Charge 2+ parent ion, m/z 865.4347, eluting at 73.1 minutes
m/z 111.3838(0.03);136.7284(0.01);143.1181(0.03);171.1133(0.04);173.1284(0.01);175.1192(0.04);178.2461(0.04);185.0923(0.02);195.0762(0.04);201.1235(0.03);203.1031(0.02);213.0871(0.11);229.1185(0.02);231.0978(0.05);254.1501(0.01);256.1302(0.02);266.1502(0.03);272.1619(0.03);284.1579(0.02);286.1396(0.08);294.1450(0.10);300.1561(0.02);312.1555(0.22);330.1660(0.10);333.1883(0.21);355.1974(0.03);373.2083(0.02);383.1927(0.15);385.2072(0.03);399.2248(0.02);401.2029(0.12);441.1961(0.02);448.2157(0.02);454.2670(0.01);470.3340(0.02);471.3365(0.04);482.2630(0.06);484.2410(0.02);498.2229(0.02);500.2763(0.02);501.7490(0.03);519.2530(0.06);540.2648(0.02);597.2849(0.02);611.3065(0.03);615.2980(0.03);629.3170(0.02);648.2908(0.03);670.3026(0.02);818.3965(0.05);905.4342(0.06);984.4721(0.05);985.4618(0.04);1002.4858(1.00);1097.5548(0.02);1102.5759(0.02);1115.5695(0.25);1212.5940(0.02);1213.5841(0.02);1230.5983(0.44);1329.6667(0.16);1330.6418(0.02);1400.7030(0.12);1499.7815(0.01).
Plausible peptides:
1. ETVAVDLPSGLEADTGR (confident)
Calculated mass: 1728.8530 Da; Share of listed intensity explained: 88%; Cleavages seen: 13 of 16; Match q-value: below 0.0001; Observed mass: 1728.855 Da
Identified fragments: 143.1181: VA-CO internal, 171.1133: VA internal, 173.1284: TV-CO internal, 175.1192: y1, 185.0923: PS internal, 201.1235: TV internal, 203.1031: a2, 213.0871: b2-H2O, 229.1185: DL internal, 231.0978: b2, 254.1501: TVA-H2O internal, 272.1619: TVA internal, 286.1396: AVD internal, 300.1561: GLE internal, 312.1555: b3-H2O, 330.1660: b3, 333.1883: y3, 355.1974: LPSG internal, 373.2083: a4, 383.1927: b4-H2O, 385.2072: VAVD internal, 399.2248: AVDL internal, 401.2029: b4, 448.2157: y4, 482.2630: b5-H2O, 484.2410: PSGLE internal, 500.2763: b5, 501.7490: y10++, 519.2530: y5, 597.2849: b6-H2O, 615.2980: b6, 648.2908: y6, 818.3965: y8, 905.4342: y9, 984.4721: y10-H2O, 985.4618: y10-NH3, 1002.4858: y10, 1097.5548: y11-H2O, 1115.5695: y11, 1212.5940: y12-H2O, 1230.5983: y12, 1329.6667: y13, 1400.7030: y14, 1499.7815: y15

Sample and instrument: Material from Moorella thermoacetica ATCC 39073 was analysed. The sample: strain: ATCC 39073. The protease here was trypsin. Fragmentation was carried out by HCD, with Orbitrap Fusion Lumos as the instrument.